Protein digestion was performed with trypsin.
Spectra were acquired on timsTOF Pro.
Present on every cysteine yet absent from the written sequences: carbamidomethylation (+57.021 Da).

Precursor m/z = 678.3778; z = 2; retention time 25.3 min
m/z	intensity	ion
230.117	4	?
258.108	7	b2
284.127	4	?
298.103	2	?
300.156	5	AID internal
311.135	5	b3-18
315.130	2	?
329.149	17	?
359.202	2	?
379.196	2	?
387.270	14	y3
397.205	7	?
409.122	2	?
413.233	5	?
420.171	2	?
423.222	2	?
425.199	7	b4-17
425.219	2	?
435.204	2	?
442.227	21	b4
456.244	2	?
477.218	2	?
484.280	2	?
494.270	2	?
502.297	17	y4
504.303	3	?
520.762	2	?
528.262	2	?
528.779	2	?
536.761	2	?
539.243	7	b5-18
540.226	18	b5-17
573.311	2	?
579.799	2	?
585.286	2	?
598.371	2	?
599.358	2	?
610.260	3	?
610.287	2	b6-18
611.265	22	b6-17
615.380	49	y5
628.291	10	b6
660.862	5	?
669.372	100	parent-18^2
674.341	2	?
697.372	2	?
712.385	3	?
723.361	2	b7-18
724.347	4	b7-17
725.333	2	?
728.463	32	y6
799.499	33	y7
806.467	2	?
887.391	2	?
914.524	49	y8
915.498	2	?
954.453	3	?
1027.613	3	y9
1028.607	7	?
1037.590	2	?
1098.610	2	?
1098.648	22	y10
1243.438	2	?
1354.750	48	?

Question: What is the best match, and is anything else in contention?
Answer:
- QEAIDAILDIVR (99%)

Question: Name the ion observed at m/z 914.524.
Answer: Ion: y8. m/z: 914.524. Corresponds to the last 8 residues (DAILDIVR), charge 1+.

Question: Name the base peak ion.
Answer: The annotation at m/z 669.372 is parent-18^2, which stands for the whole peptide after loss of water.

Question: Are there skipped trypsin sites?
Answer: No missed sites.